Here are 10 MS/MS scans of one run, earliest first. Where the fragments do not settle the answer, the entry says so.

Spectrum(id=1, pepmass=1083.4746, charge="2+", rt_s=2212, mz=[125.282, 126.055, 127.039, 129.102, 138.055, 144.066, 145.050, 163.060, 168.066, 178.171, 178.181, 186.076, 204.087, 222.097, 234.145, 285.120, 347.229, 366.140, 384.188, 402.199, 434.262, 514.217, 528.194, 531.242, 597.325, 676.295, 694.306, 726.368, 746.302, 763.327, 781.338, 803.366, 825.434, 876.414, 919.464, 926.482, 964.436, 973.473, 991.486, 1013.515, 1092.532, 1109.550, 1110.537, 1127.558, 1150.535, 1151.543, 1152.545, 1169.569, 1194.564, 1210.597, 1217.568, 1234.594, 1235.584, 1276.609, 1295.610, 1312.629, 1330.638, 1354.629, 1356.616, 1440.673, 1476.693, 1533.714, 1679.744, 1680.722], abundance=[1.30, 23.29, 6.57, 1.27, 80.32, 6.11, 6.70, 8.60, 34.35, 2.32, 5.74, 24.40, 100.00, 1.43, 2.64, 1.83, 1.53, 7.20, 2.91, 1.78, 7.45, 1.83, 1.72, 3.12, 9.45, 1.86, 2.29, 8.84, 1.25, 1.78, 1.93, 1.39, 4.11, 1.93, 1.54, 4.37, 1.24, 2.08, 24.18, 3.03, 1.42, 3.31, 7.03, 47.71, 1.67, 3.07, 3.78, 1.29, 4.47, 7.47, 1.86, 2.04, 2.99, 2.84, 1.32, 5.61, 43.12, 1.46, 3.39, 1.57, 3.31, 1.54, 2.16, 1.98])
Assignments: 129.102 is y1-H2O, 138.055 is oxonium HexNAc fragment, 144.066 is oxonium HexNAc fragment, 168.066 is oxonium HexNAc-2H2O, 186.076 is oxonium HexNAc-H2O, 204.087 is oxonium HexNAc, 234.145 is y2, 285.120 is b3-H2O, 347.229 is y3, 366.140 is oxonium HexHexNAc, 384.188 is b4-H2O, 402.199 is b4, 434.262 is y4, 514.217 is b5-NH3, 528.194 is oxonium Hex2HexNAc, 531.242 is b5, 597.325 is y5, 676.295 is b6-H2O, 694.306 is b6, 726.368 is y6, 763.327 is b7-H2O, 781.338 is b7, 825.434 is y7, 876.414 is b8-H2O, 926.482 is y8, 964.436 is b9-NH3, 1013.515 is y9, 1127.558 is Y0, 1330.638 is Y1, 1476.693 is Y1+Fuc, 1533.714 is Y2
Leading candidate: N[+1038.3751]STVEYSLSK - strong, 90%
Molecular formula: C88H144N14O48
Order not fixed by the main ion series: S9-K10

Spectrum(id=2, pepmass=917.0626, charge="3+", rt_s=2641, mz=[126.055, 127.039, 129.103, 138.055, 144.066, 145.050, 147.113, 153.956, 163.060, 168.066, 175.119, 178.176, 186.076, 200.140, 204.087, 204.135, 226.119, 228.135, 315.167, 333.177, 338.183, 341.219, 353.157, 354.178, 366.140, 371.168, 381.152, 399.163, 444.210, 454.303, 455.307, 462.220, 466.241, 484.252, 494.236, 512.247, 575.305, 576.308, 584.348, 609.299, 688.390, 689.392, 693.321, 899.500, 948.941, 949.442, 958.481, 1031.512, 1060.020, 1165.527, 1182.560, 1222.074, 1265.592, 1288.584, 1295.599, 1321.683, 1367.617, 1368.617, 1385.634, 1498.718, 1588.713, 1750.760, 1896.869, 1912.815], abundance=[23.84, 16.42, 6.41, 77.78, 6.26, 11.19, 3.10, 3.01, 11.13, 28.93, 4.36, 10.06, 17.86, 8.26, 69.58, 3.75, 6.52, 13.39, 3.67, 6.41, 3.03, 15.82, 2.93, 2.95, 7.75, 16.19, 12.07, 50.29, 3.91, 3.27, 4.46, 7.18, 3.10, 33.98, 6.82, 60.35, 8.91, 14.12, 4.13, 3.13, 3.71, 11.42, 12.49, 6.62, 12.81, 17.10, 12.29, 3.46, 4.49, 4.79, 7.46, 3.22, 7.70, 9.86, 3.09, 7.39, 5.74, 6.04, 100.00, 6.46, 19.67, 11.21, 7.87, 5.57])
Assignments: none
Leading candidate: no confident match

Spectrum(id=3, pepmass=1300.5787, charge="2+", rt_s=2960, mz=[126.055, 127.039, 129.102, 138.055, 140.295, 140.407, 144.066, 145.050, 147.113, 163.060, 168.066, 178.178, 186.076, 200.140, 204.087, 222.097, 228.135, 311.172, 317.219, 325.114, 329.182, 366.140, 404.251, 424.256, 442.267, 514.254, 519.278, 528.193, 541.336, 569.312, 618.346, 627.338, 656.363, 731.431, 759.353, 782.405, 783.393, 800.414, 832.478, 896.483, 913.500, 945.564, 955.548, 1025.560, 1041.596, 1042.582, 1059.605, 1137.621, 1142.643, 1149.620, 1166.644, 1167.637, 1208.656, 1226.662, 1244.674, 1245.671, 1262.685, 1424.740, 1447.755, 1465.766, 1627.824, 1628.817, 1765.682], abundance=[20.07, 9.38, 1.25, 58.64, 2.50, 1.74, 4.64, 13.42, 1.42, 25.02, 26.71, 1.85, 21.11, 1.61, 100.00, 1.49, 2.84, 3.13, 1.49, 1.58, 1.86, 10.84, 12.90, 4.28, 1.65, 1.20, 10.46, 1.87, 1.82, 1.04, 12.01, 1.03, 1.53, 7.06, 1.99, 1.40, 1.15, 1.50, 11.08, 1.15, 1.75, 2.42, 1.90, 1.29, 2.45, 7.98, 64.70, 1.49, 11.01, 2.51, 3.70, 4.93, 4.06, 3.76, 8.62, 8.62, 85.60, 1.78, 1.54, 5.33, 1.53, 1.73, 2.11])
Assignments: 129.102 is y1-H2O, 138.055 is oxonium HexNAc fragment, 144.066 is oxonium HexNAc fragment, 147.113 is y1, 168.066 is oxonium HexNAc-2H2O, 186.076 is oxonium HexNAc-H2O, 200.140 is a2, 204.087 is oxonium HexNAc, 228.135 is b2, 311.172 is b3-H2O, 317.219 is y3, 329.182 is b3, 366.140 is oxonium HexHexNAc, 404.251 is y4, 424.256 is b4-H2O, 442.267 is b4, 519.278 is y5, 528.193 is oxonium Hex2HexNAc, 541.336 is b5, 618.346 is y6, 656.363 is b6, 731.431 is y7, 782.405 is b8-H2O, 783.393 is b8-NH3, 800.414 is b8, 832.478 is y8, 913.500 is b9, 945.564 is y9, 1059.605 is Y0, 1262.685 is Y1, 1465.766 is Y2, 1627.824 is Y3, 1628.817 is Y3 13C
Leading candidate: N[+1540.5285]LTIVDSGLK - strong, 90%
Molecular formula: C104H178N14O61
Order not fixed by the main ion series: none

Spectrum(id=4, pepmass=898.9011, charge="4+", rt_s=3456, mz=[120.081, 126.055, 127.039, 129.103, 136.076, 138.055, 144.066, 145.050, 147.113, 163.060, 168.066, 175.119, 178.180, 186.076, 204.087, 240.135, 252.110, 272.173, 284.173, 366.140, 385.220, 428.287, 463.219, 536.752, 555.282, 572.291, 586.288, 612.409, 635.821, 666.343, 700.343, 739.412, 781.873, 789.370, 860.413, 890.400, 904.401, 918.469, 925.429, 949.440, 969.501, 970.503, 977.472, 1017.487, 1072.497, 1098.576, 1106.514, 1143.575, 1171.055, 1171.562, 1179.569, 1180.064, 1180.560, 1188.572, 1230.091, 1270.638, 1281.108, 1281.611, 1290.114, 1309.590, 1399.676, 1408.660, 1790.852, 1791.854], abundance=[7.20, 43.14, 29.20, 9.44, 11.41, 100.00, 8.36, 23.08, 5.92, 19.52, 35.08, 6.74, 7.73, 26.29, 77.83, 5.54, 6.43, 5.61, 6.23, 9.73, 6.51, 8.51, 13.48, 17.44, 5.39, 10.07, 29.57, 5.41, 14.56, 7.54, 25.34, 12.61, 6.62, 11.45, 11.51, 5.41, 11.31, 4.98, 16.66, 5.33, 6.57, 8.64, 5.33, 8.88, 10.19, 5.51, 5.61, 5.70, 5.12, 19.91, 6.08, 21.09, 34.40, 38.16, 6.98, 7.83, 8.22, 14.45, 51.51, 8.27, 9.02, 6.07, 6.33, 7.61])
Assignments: none
Leading candidate: unknown

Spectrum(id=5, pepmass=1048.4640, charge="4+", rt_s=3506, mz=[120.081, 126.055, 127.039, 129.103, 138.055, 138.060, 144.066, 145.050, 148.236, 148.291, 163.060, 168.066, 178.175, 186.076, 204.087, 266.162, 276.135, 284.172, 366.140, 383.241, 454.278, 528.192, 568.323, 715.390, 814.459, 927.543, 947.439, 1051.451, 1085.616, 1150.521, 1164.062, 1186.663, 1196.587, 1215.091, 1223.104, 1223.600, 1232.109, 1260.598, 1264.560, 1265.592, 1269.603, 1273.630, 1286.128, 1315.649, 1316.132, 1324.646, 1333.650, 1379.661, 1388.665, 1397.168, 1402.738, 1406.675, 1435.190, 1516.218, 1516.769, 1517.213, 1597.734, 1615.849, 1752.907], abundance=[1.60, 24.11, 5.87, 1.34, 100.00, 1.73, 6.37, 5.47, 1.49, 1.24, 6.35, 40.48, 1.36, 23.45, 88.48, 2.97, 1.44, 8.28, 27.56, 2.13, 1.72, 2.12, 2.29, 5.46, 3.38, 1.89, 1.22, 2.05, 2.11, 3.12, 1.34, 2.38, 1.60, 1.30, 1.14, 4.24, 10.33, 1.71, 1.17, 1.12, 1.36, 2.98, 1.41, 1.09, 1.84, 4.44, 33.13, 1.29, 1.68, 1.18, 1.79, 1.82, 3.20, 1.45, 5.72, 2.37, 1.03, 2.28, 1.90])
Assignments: 120.081 is imm(F), 129.103 is y1-H2O, 138.055 is oxonium HexNAc fragment, 144.066 is oxonium HexNAc fragment, 168.066 is oxonium HexNAc-2H2O, 186.076 is oxonium HexNAc-H2O, 204.087 is oxonium HexNAc, 266.162 is y2-H2O, 276.135 is b2, 284.172 is y2, 366.140 is oxonium HexHexNAc, 383.241 is y3, 454.278 is y4, 528.192 is oxonium Hex2HexNAc, 568.323 is y5, 715.390 is y6, 814.459 is y7, 927.543 is y8, 947.439 is b8, 1085.616 is y10, 1186.663 is y11, 1232.109 is Y0 2+, 1333.650 is Y1 2+, 1402.738 is y13, 1406.675 is Y1+Fuc 2+, 1435.190 is Y2 2+, 1516.218 is Y3 2+, 1516.769 is y14, 1615.849 is y15, 1752.907 is y16
Leading candidate: FQN[+1727.6130]SSFHVNSETGTLVFNAVHK - strong, 90%
Molecular formula: C176H272N34O83
Order not fixed by the main ion series: F1-Q2, N3-F6, S10-E11, G13-T14, H21-K22

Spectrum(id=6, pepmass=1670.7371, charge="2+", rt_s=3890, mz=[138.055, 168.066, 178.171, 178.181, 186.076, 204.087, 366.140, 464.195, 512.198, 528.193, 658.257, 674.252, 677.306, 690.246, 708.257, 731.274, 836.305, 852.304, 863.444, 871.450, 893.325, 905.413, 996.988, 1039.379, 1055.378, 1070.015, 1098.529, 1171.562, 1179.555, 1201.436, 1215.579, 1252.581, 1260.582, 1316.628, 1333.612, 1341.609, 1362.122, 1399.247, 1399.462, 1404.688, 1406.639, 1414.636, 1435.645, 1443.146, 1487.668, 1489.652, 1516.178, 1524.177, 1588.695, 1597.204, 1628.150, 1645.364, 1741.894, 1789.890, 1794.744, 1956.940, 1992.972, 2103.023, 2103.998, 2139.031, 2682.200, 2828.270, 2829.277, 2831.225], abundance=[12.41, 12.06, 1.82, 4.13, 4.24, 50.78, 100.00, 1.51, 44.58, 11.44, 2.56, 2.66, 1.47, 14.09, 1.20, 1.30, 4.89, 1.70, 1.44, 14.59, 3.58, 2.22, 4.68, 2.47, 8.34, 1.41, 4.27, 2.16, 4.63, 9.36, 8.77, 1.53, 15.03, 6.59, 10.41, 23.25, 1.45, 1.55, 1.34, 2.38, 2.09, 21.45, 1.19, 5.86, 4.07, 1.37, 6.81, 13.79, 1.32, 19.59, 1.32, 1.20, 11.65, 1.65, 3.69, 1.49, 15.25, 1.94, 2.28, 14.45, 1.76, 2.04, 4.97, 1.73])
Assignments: 138.055 is oxonium HexNAc fragment, 168.066 is oxonium HexNAc-2H2O, 186.076 is oxonium HexNAc-H2O, 204.087 is oxonium HexNAc, 366.140 is oxonium HexHexNAc, 464.195 is y3, 512.198 is oxonium HexHexNAcFuc, 528.193 is oxonium Hex2HexNAc, 677.306 is y5, 905.413 is y7, 996.988 is Y1 2+, 1070.015 is Y1+Fuc 2+, 1098.529 is Y2 2+, 1171.562 is Y2+Fuc 2+, 1179.555 is Y3 2+, 1215.579 is y10, 1260.582 is Y4 2+, 1316.628 is y11, 1341.609 is Y5 2+, 1789.890 is Y0, 1992.972 is Y1, 2139.031 is Y1+Fuc, 2682.200 is Y5
Leading candidate: FLNVTPNVEVNVEC[+57.0215]R with an N-glycan of about 1550 Da, composition not settled, taking the precursor as the M+1 isotope peak - strong, 90%

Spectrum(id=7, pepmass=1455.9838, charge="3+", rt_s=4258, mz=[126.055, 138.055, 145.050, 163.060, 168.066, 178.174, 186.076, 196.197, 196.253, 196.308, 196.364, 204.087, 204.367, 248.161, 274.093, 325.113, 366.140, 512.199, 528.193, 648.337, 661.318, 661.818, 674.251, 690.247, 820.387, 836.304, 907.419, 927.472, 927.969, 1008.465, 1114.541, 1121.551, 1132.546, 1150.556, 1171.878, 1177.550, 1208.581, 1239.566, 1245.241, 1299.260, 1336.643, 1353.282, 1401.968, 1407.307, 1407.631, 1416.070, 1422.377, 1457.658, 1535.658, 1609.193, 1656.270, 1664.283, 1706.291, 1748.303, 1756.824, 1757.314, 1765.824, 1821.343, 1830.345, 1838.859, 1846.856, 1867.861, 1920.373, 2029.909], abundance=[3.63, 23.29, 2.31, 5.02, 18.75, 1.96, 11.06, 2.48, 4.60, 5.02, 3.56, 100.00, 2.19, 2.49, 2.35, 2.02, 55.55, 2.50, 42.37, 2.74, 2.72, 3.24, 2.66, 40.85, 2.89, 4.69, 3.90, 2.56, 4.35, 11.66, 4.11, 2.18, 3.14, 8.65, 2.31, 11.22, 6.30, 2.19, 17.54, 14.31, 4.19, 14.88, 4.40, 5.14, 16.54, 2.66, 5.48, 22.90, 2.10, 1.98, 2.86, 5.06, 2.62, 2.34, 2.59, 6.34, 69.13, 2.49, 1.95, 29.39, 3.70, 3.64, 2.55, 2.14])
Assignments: 138.055 is oxonium HexNAc fragment, 168.066 is oxonium HexNAc-2H2O, 186.076 is oxonium HexNAc-H2O, 204.087 is oxonium HexNAc, 248.161 is y2, 366.140 is oxonium HexHexNAc, 512.199 is oxonium HexHexNAcFuc, 528.193 is oxonium Hex2HexNAc, 648.337 is y5, 820.387 is y7, 907.419 is y8, 1008.465 is y9, 1121.551 is y10, 1132.546 is b10-H2O, 1150.556 is b10, 1177.550 is Y1 3+, 1208.581 is y11, 1245.241 is Y2 3+, 1299.260 is Y3 3+, 1336.643 is y12, 1353.282 is Y4 3+, 1407.307 is Y5 3+, 1407.631 is Y5 3+ 13C, 1664.283 is Y0 2+, 1765.824 is Y1 2+, 1838.859 is Y1+Fuc 2+
Leading candidate: FYHITVSSSQPN[+1038.3751]SSNDNIQSITSGDWDVTK - strong, 90%
Molecular formula: C183H281N41O82
Order not fixed by the main ion series: F1-Q10, P11-I18, G24-D25, W26-V28, T29-K30

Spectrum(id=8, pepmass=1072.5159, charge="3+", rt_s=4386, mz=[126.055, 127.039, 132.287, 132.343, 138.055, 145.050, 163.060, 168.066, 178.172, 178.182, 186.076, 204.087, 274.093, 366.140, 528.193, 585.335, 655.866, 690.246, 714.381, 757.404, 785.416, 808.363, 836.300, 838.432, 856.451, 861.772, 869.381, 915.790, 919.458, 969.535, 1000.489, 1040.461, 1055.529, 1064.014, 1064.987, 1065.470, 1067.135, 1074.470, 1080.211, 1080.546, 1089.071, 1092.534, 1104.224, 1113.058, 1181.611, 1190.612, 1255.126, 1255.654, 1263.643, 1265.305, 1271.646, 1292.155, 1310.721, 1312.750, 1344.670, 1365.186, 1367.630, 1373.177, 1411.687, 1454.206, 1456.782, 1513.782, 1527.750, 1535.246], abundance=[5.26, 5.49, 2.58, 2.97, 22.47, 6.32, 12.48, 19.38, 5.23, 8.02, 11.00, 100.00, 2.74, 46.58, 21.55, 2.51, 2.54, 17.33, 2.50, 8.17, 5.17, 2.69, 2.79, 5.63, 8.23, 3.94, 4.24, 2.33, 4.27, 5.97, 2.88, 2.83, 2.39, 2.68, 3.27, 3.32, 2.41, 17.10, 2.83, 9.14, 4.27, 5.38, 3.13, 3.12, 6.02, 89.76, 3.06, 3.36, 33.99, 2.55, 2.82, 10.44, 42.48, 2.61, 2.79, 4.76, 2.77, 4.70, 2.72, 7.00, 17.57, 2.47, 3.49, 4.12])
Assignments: 138.055 is oxonium HexNAc fragment, 168.066 is oxonium HexNAc-2H2O, 186.076 is oxonium HexNAc-H2O, 204.087 is oxonium HexNAc, 366.140 is oxonium HexHexNAc, 528.193 is oxonium Hex2HexNAc, 585.335 is y5, 714.381 is y6, 785.416 is y7, 856.451 is y8, 861.772 is Y2 3+, 915.790 is Y3 3+, 969.535 is y9, 1089.071 is Y0 2+, 1263.643 is Y1+Fuc 2+, 1292.155 is Y2 2+, 1365.186 is Y2+Fuc 2+, 1373.177 is Y3 2+, 1454.206 is Y4 2+
Leading candidate: ELSQWHNLTVIAAEINNPK, glycosylated (about 1038 Da of glycan, composition uncertain) - strong, 90%

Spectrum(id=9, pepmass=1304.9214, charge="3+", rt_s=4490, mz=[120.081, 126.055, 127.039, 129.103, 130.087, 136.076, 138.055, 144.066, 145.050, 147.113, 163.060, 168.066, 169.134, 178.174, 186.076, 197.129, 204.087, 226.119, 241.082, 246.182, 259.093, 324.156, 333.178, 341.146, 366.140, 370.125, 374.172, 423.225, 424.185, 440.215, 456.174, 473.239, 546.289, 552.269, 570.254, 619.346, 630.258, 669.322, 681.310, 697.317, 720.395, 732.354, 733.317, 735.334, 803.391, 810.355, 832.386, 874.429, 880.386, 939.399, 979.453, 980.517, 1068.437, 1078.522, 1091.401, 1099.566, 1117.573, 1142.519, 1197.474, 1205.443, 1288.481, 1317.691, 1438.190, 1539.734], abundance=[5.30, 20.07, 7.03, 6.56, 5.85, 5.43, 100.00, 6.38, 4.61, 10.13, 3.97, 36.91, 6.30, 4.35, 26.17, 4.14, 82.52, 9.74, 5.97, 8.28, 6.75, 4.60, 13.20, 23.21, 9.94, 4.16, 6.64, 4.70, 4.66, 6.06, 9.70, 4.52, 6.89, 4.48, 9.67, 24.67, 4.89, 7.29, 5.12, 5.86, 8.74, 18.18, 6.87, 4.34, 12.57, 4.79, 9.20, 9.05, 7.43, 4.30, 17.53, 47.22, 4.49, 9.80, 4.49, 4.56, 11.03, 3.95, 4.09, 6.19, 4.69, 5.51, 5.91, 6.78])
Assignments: none
Leading candidate: unassigned

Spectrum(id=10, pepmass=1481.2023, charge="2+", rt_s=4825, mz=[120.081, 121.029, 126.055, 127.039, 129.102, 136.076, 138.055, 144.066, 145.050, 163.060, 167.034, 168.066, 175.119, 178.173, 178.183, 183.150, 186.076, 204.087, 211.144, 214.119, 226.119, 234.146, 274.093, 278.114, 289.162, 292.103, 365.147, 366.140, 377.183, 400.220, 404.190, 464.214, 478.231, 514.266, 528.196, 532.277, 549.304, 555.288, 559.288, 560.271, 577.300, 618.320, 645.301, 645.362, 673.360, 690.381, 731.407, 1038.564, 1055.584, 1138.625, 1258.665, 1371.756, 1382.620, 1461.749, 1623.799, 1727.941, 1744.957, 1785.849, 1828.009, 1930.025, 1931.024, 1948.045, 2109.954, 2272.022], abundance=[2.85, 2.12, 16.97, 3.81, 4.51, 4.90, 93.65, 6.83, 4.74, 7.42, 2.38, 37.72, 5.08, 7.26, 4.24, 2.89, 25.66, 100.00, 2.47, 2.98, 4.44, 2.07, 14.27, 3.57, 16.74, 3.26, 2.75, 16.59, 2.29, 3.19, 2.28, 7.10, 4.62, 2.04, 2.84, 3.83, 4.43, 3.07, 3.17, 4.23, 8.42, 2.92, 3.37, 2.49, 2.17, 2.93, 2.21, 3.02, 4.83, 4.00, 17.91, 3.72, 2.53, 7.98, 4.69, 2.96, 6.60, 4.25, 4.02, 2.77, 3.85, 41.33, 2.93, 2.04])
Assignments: 136.076 is imm(Y), 138.055 is oxonium HexNAc fragment, 144.066 is oxonium HexNAc fragment, 168.066 is oxonium HexNAc-2H2O, 175.119 is y1, 183.150 is int. IP-CO, 186.076 is oxonium HexNAc-H2O, 204.087 is oxonium HexNAc, 211.144 is int. IP, 214.119 is int. NV, 278.114 is int. YN, 289.162 is y2, 365.147 is int. SYN, 366.140 is oxonium HexHexNAc, 377.183 is int. YNV, 404.190 is y3, 464.214 is int. SYNV, 478.231 is b4, 528.196 is oxonium Hex2HexNAc, 549.304 is a5, 559.288 is b5-H2O, 560.271 is b5-NH3, 577.300 is b5, 618.320 is y5, 673.360 is b6-NH3, 690.381 is b6, 731.407 is y6, 1038.564 is y9-NH3, 1055.584 is y9, 1744.957 is Y0, 1948.045 is Y1
Leading candidate: LSYNVIPLNLTLDNR carrying about 1216 Da of N-glycan of unsettled composition - strong, 90%

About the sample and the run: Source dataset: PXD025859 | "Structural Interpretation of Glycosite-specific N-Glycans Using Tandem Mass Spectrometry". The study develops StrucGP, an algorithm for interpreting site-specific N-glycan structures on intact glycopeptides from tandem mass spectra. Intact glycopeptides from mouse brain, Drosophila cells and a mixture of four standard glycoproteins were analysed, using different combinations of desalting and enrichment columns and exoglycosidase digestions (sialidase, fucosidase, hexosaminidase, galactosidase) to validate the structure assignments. Sample conditions: organism: Mus musculus; material: brain; treatment: hexosaminidase. The sample was digested using trypsin. MS2 spectra: HCD, acquired on Orbitrap Fusion Lumos.